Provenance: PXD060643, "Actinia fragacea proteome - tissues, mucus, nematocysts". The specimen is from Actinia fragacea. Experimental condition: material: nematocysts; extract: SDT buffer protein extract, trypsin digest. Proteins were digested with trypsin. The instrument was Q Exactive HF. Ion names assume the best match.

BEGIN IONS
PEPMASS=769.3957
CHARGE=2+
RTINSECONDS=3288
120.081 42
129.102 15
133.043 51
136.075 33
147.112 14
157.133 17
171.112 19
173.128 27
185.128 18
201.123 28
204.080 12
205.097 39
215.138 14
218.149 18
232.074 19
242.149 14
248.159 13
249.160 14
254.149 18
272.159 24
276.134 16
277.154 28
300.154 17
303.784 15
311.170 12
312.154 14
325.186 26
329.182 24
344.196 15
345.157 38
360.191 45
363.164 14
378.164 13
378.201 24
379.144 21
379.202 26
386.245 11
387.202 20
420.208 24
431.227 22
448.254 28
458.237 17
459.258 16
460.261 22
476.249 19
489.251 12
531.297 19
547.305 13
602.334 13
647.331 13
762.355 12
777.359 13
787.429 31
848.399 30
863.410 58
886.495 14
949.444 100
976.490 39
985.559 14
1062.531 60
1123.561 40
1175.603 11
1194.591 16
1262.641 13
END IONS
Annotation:
y1 147.112
y2 218.149
y5 547.305
y7 777.359
y8 848.399
y9 949.444
y10 1062.531
y11 1175.603
y12 1262.641
b2 205.097
b3 276.134
b4 363.164
b5 476.249
y1-18 129.102
y2-17 201.123
y3-18 329.182
b4-18 345.157
b5-18 458.237
a5 448.254
int(ASL-18) 254.149
int(ASL) 272.159
F immonium 120.081
Proposed peptide: FGASLITADDSIEAK (90%)
Mods: none
Formula: C67H108N16O25
Intensity explained: 40%
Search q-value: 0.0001
Order not fixed by the main ion series: F1-G2, S11-E13
Another precursor seems to contribute: VAAPDVVVPTVDTVR (2+, m/z 769.43): b2 171.112, b3 242.149, y7 787.429, y8 886.495, y9 985.559